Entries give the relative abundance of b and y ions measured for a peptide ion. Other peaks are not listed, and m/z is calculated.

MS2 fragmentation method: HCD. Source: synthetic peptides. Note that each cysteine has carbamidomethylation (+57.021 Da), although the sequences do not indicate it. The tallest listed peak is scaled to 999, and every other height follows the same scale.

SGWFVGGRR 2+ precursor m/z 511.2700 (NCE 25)
pk 175.119 689 (y1), pk 272.669 70 (y5²⁺), pk 331.140 999 (b3), pk 346.204 330 (y6²⁺), pk 388.242 100 (y3)
pk 439.243 539 (y7²⁺), pk 445.263 699 (y4), pk 467.754 220 (y8²⁺), pk 478.208 529 (b4), pk 544.331 509 (y5)
pk 577.277 210 (b5), pk 691.400 340 (y6), pk 847.421 450 (b8)

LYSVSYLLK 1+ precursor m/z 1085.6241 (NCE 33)
pk 147.113 170 (y1), pk 260.197 300 (y2), pk 277.155 490 (b2), pk 364.187 999 (b3), pk 373.281 410 (y3)
pk 463.255 160 (b4), pk 536.344 490 (y4), pk 550.287 350 (b5), pk 623.376 639 (y5), pk 713.350 240 (b6)
pk 722.445 150 (y6), pk 809.477 280 (y7), pk 826.435 130 (b7), pk 939.519 40 (b8), pk 972.540 50 (y8)

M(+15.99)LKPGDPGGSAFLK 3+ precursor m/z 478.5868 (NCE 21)
pk 147.113 20 (y1), pk 261.127 30 (b2), pk 311.682 10 (y6²⁺), pk 329.665 120 (b6²⁺), pk 378.191 80 (b7²⁺)
pk 388.719 999 (y8²⁺), pk 389.222 390 (b3), pk 406.702 100 (b8²⁺), pk 407.265 10 (y3), pk 435.213 30 (b9²⁺)
pk 446.232 20 (y9²⁺), pk 478.302 30 (y4), pk 523.269 50 (y11²⁺), pk 543.296 20 (b5), pk 565.334 30 (y5)
pk 587.317 60 (y12²⁺), pk 622.356 120 (y6), pk 643.859 20 (y13²⁺), pk 658.323 300 (b6), pk 679.377 150 (y7)
pk 776.430 80 (y8)

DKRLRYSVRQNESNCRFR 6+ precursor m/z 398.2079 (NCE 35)
pk 161.597 10 (y2²⁺), pk 175.119 629 (y1), pk 200.619 20 (b3²⁺), pk 239.648 70 (y3²⁺), pk 244.129 60 (b2)
pk 278.164 20 (b6³⁺), pk 319.663 579 (y4²⁺), pk 322.187 460 (y2), pk 335.211 40 (b5²⁺), pk 340.198 10 (b8³⁺)
pk 376.685 919 (y5²⁺), pk 392.232 270 (b9³⁺), pk 400.230 40 (b3), pk 420.201 999 (y6²⁺), pk 434.918 500 (b10³⁺)
pk 456.218 60 (y10³⁺), pk 460.259 70 (b7²⁺), pk 472.932 689 (b11³⁺), pk 484.722 130 (y7²⁺), pk 509.793 70 (b8²⁺)
pk 515.946 90 (b12³⁺), pk 541.743 30 (y8²⁺), pk 544.957 60 (b13³⁺), pk 572.606 30 (y13³⁺), pk 587.844 50 (b9²⁺)
pk 605.773 20 (y9²⁺)

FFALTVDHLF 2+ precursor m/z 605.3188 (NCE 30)
pk 295.144 859 (b2), pk 366.181 599 (b3), pk 416.229 230 (y3), pk 531.256 200 (y4), pk 630.325 190 (y5)
pk 679.381 140 (b6), pk 731.372 480 (y6), pk 844.456 410 (y7), pk 915.493 999 (y8), pk 1062.562 150 (y9)

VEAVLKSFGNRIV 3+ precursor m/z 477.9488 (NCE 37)
pk 118.086 20 (y1), pk 229.118 320 (b2), pk 300.155 230 (b3), pk 387.271 20 (y3), pk 460.769 190 (y8²⁺)
pk 501.314 40 (y4), pk 517.311 70 (y9²⁺), pk 558.336 230 (y5), pk 566.846 20 (y10²⁺), pk 602.364 50 (y11²⁺)
pk 657.880 20 (b12²⁺), pk 666.885 20 (y12²⁺), pk 705.404 280 (y6), pk 792.436 999 (y7), pk 920.531 370 (y8)
pk 1033.615 180 (y9), pk 1132.684 20 (y10)

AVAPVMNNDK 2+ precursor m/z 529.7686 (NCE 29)
pk 147.113 100 (y1), pk 171.113 559 (b2), pk 242.150 150 (b3), pk 262.140 20 (y2), pk 360.671 20 (y6²⁺)
pk 376.183 20 (y3), pk 409.197 999 (y7²⁺), pk 444.716 250 (y8²⁺), pk 490.226 90 (y4), pk 621.266 350 (y5)
pk 720.334 250 (y6), pk 817.387 709 (y7), pk 888.424 310 (y8)

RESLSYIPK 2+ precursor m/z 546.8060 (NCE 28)
pk 147.113 50 (y1), pk 244.166 999 (y2), pk 357.250 30 (y3), pk 573.299 30 (b5), pk 736.362 230 (b6)
pk 849.446 889 (b7)

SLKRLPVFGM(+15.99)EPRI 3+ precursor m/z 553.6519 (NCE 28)
pk 132.102 102 (y1), pk 201.123 333 (b2), pk 243.163 26 (b4²⁺), pk 299.705 77 (b5²⁺), pk 331.171 51 (y5²⁺)
pk 348.232 102 (b6²⁺), pk 359.681 102 (y6²⁺), pk 385.256 794 (y3), pk 397.766 692 (b7²⁺), pk 433.215 359 (y7²⁺)
pk 471.300 487 (b8²⁺), pk 485.319 77 (b4), pk 499.811 128 (b9²⁺), pk 514.298 205 (y4), pk 531.276 102 (y9²⁺)
pk 573.329 128 (b10²⁺), pk 598.404 128 (b5), pk 637.850 512 (b11²⁺), pk 661.334 179 (y5), pk 665.869 179 (y11²⁺)
pk 695.456 26 (b6), pk 718.355 845 (y6), pk 729.916 999 (y12²⁺), pk 786.458 51 (y13²⁺), pk 794.525 384 (b7)
pk 865.424 768 (y7), pk 941.593 102 (b8), pk 964.492 51 (y8), pk 998.615 51 (b9)

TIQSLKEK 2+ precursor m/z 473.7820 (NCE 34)
pk 147.113 969 (y1), pk 215.139 380 (b2), pk 404.250 230 (y3), pk 604.366 639 (y5), pk 732.425 999 (y6)